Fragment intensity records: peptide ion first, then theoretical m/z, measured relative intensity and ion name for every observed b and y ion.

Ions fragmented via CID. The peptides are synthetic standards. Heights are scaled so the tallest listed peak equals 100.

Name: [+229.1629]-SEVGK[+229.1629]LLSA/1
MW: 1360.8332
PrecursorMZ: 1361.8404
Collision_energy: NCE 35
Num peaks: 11
446.245 4 b(2)
545.313 4 b(3)
602.335 2 b(4)
760.513 4 y(5)
817.534 15 y(6)
916.603 16 y(7)
959.593 74 b(5)
1045.646 9 y(8)
1072.677 85 b(6)
1185.761 100 b(7)
1272.793 44 b(8)

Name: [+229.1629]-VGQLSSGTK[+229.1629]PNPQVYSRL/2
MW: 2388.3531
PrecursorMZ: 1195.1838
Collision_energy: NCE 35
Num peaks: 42
375.235 2 y(3)
386.260 5 b(2)
514.319 26 b(3)
538.298 10 y(4)
627.403 19 b(4)
637.367 4 y(5)
658.901 4 b(9)++
714.435 14 b(5)
715.919 6 y(10)++
764.448 9 b(11)++
765.425 5 y(6)
766.443 2 y(11)++
794.954 5 y(12)++
801.467 7 b(6)
812.975 3 b(12)++
838.470 9 y(13)++
858.488 6 b(7)
862.478 40 y(7)
877.004 11 b(13)++
881.986 9 y(14)++
926.538 19 b(14)++
938.528 8 y(15)++
959.536 17 b(8)
976.521 13 y(8)
1002.557 7 y(16)++
1008.070 15 b(15)++
1031.068 24 y(17)++
1051.586 7 b(16)++
1073.574 100 y(9)
1129.636 55 b(17)++
1316.794 56 b(9)
1413.847 4 b(10)
1430.832 20 y(10)
1527.890 34 b(11)
1531.879 6 y(11)
1588.901 17 y(12)
1624.942 2 b(12)
1675.933 16 y(13)
1753.001 9 b(13)
1762.965 26 y(14)
1852.069 5 b(14)
1876.049 9 y(15)

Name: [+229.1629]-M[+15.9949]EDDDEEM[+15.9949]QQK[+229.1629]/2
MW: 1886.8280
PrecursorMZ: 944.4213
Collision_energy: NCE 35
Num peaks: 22
376.276 25 y(1)
377.206 11 b(1)
504.334 12 y(2)
506.248 14 b(2)
621.275 53 b(3)
632.393 16 y(3)
634.287 1 y(8)++
736.302 65 b(4)
756.322 3 y(10)++
779.428 28 y(4)
851.329 100 b(5)
908.471 20 y(5)
980.372 18 b(6)
1037.513 90 y(6)
1109.414 28 b(7)
1152.540 84 y(7)
1256.450 8 b(8)
1267.567 79 y(8)
1382.594 16 y(9)
1384.508 12 b(9)
1511.637 11 y(10)
1512.567 16 b(10)

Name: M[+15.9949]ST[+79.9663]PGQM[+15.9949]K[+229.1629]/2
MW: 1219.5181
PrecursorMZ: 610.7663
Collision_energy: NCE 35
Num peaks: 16
235.075 5 b(2)
354.699 12 y(4)++
376.276 28 y(1)
403.226 73 y(5)++
416.089 55 b(3)
493.733 12 y(6)++
513.141 7 b(4)
523.311 35 y(2)
537.249 3 y(7)++
570.163 17 b(5)
651.370 9 y(3)
698.221 14 b(6)
708.391 4 y(4)
805.444 100 y(5)
845.257 6 b(7)
986.458 2 y(6)

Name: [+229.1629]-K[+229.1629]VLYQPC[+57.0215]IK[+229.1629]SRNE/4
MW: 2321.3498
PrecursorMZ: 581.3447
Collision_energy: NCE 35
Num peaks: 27
294.218 38 b(1)++
343.752 52 b(2)++
400.294 90 b(3)++
481.826 43 b(4)++
488.293 10 y(6)++
505.237 24 y(4)
545.855 100 b(5)++
546.294 95 y(11)+++
587.428 5 b(1)
594.381 5 b(6)++
606.714 71 b(9)+++
616.835 52 y(8)++
635.725 19 b(10)+++
674.397 33 b(7)++
680.864 24 y(9)++
686.497 10 b(2)
687.759 10 b(11)+++
725.773 10 b(12)+++
730.939 10 b(8)++
762.396 71 y(10)++
799.581 5 b(3)
818.938 48 y(11)++
862.494 5 y(5)
868.472 33 y(12)++
962.644 10 b(4)
1090.703 10 b(5)
1232.662 14 y(8)

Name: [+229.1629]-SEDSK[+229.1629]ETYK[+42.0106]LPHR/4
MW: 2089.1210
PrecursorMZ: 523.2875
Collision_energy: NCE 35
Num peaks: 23
175.119 8 y(1)
205.119 7 y(3)++
261.661 4 y(4)++
312.178 5 y(2)
346.714 5 y(5)++
409.231 100 y(3)
428.245 6 y(6)++
446.245 2 b(2)
478.769 6 y(7)++
503.284 22 b(5)++
510.626 8 y(10)+++
543.291 1 y(8)++
548.968 1 y(11)+++
561.272 13 b(3)
567.806 16 b(6)++
618.330 33 b(7)++
639.344 5 b(12)+++
692.420 20 y(5)
699.861 38 b(8)++
784.914 77 b(9)++
841.456 20 b(10)++
855.484 6 y(6)
956.531 1 y(7)

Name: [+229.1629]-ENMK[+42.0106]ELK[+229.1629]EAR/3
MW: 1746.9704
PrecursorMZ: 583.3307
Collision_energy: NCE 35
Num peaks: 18
175.119 3 y(1)
246.156 22 y(2)
359.213 3 b(1)
387.704 2 b(4)++
423.274 17 y(5)++
473.256 3 b(2)
487.795 2 y(6)++
572.848 4 y(7)++
604.296 3 b(3)
638.368 4 y(8)++
687.397 19 b(7)++
695.390 12 y(9)++
751.918 100 b(8)++
774.402 4 b(4)
787.437 26 b(9)++
845.541 1 y(5)
903.444 8 b(5)
1016.528 1 b(6)

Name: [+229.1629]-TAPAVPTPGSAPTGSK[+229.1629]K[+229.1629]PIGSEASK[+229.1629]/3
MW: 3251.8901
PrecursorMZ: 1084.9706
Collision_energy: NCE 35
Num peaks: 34
331.218 2 b(1)
376.276 1 y(1)
402.255 9 b(2)
463.308 1 y(2)
534.345 2 y(3)
570.345 12 b(4)
669.413 22 b(5)
687.922 1 y(9)++
807.441 5 y(6)
866.550 2 y(10)++
867.514 4 b(7)
910.066 2 y(11)++
920.525 1 y(7)
938.577 4 y(12)++
940.038 2 b(16)++
1017.578 12 y(8)
1021.588 3 b(9)
1037.627 13 y(14)++
1073.146 3 y(15)++
1116.662 2 y(16)++
1118.667 10 b(17)++
1145.173 2 y(17)++
1179.657 4 b(11)
1193.699 33 y(18)++
1223.735 3 b(19)++
1292.749 100 y(20)++
1342.284 8 y(21)++
1360.284 4 b(22)++
1374.836 2 y(9)
1377.758 3 b(13)
1395.802 3 b(23)++
1426.328 50 y(23)++
1439.318 2 b(24)++
1461.847 9 y(24)++

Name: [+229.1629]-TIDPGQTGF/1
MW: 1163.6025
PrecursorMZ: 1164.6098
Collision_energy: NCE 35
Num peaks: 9
331.218 1 b(1)
444.302 6 b(2)
559.329 100 b(3)
606.288 14 y(6)
713.403 3 b(5)
721.315 3 y(7)
841.462 15 b(6)
942.509 10 b(7)
999.531 11 b(8)

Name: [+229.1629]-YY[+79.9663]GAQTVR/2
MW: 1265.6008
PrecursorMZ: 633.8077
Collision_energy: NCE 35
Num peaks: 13
274.187 21 y(2)
375.235 50 y(3)
393.234 27 b(1)
437.695 1 y(7)++
503.294 24 y(4)
574.331 15 y(5)
636.263 2 b(2)
693.285 18 b(3)
764.322 58 b(4)
874.382 34 y(7)
892.380 100 b(5)
993.428 15 b(6)
1092.496 35 b(7)